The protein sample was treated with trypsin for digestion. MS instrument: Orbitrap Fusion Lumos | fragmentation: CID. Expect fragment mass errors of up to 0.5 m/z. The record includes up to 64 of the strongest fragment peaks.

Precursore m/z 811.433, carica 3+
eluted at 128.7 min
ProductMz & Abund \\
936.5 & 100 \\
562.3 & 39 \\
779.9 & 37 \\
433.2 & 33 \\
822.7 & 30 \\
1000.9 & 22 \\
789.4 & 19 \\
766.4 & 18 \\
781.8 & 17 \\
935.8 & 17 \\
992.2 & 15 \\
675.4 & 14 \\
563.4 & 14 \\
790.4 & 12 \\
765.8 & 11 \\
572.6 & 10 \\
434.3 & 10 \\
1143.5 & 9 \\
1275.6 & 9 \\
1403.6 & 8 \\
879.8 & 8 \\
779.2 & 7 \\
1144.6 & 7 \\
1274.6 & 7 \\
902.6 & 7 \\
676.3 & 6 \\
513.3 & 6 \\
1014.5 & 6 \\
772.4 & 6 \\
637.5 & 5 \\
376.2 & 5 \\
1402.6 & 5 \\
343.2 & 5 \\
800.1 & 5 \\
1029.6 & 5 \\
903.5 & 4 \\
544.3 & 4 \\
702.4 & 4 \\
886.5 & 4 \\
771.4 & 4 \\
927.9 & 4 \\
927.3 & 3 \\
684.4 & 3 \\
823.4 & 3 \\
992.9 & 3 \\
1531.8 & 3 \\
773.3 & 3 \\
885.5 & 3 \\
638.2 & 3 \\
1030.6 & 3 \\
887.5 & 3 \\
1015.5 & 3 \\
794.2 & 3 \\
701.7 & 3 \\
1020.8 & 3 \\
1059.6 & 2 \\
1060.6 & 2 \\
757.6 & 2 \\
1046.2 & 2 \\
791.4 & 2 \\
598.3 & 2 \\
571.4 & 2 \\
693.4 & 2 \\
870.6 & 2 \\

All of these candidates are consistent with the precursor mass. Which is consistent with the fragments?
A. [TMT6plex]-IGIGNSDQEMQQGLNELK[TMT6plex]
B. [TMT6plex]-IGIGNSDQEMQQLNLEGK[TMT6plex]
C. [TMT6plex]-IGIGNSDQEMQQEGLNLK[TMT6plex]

[TMT6plex]-IGIGNSDQEMQQLNLEGK[TMT6plex], listed as B.

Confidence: firm, 99%
Labelled peaks: 562.3 -> y3, 433.2 -> y2, 1000.9 -> b16++, 789.4 -> y5, 935.8 -> b15++, 675.4 -> y4, 563.4 -> y3 isotope, 790.4 -> y5 isotope, 765.8 -> b12++, 572.6 -> b9++, 434.3 -> y2 isotope, 1143.5 -> b9, 1144.6 -> b9 isotope, 1274.6 -> b10, 902.6 -> y6, 676.3 -> y4 isotope, 513.3 -> b3, 1014.5 -> b8, 772.4 -> y5-NH3, 376.2 -> y1, 1402.6 -> b11, 343.2 -> b1, 903.5 -> y6 isotope, 544.3 -> y3-H2O, 886.5 -> b7, 684.4 -> b5, 773.3 -> y5-NH3 isotope, 885.5 -> y6-NH3, 887.5 -> b7 isotope, 1015.5 -> b8 isotope